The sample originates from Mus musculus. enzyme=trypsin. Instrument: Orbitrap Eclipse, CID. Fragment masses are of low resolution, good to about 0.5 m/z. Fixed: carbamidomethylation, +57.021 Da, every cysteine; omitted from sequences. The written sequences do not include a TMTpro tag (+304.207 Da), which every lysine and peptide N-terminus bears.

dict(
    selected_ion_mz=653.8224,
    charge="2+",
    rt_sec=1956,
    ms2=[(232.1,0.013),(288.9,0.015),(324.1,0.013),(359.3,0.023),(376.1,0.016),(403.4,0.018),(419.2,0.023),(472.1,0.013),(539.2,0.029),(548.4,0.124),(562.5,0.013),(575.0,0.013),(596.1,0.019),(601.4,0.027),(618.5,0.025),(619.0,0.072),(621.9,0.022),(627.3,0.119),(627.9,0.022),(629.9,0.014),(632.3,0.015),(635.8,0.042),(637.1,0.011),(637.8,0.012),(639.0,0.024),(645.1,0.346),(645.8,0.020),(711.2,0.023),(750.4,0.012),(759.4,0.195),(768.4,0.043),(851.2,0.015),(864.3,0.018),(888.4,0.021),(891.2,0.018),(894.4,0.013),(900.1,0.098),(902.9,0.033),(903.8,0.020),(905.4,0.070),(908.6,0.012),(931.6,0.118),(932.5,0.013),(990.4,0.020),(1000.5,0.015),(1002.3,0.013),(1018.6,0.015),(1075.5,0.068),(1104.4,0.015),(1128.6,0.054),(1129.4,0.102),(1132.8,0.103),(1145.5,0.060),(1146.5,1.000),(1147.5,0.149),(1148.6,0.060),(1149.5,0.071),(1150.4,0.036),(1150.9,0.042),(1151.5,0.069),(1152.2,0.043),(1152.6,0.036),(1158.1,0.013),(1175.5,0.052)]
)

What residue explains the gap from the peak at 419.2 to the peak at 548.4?
The gap amounts to 129.2; the matching residue is glutamate (E) at residue mass 129.0.

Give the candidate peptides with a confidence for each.
1. NEYGYSNR | 0.99

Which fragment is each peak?
359.3: y3-NH3, 419.2: b1, 548.4: b2, 645.1: precursor-H2O^2, 759.4: y6, 768.4: b4, 888.4: y7, 931.6: b5, 932.5: b5 M+1, 1132.8: b7